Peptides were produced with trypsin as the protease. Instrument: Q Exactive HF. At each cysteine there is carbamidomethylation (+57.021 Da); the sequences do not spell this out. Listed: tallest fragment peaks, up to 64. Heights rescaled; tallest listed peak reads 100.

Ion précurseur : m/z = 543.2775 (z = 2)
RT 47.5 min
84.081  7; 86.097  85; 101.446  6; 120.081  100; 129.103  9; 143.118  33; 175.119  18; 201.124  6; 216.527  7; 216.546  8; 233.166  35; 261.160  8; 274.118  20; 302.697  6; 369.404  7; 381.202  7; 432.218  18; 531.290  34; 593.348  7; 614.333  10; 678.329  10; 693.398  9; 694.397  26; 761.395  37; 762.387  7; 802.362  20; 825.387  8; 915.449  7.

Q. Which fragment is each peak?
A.
y1 +R 175.119
y4 +AGE 432.218
y5 +V 531.290
y6 +M[+15.9949] 678.329
y7 +F 825.387
b2 +LF 261.160
y7-CH4SO 761.395
a2 233.166
imm L/I 86.097
imm F 120.081

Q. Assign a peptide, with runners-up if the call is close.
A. LFFM[+15.9949]VAGER
How sure: confident, 99%
Not ruled out: none found

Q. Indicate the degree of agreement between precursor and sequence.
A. With a calculated m/z of 543.2761, the error comes to +2.7 ppm.

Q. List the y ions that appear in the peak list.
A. y1, y4, y5, y6 and y7.